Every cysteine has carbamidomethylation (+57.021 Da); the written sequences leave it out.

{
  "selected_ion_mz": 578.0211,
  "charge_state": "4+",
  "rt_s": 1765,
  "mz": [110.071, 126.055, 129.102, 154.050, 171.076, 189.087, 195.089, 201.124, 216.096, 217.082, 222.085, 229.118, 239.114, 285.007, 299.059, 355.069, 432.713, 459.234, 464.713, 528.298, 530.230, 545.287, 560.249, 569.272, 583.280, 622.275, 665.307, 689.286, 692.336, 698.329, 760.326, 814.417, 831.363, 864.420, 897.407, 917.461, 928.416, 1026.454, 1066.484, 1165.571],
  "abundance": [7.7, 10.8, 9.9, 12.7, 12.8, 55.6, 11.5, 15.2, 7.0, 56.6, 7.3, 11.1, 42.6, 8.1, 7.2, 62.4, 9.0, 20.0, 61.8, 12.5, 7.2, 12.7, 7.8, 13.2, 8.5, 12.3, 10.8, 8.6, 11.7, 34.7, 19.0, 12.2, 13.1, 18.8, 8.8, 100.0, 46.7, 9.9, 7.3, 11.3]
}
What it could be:
1) SEVEEGHGKLPSMPAAEEM(ox)HK (prob. 0.90)
Modified residues: oxidation on M19 | Elemental formula: C96H153N27O35S2 | Matched intensity: 51% | Source protein: Protein ITPRID2 (ITPRID2, P28290) | Taxon: Homo sapiens | Measured neutral mass: 2308.055 Da | Order taken from the database: S1-E2, E4-L10, P11-S12, E18-K21
Fragment ions: y8 2+ = 464.71 | b2 = 217.08 | a2 = 189.09 | y8 = 928.42 | y19 3+ = 698.33 | y6 = 760.33 | y8-CH4SO = 864.42 | int(EV-CO) = 201.12 | y7 = 831.36 | y11 2+ = 622.28 | int(GH) = 195.09 | int(EV) = 229.12 | y18 3+ = 665.31 | y1-H2O = 129.10 | y8-CH4SO 2+ = 432.71 | y5 = 689.29 | y4 = 560.25 | imm. H = 110.07 | y9 2+ = 530.23

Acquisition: The analysed material came from Homo sapiens. Digestion protease: trypsin. Fragmentation was done with HCD.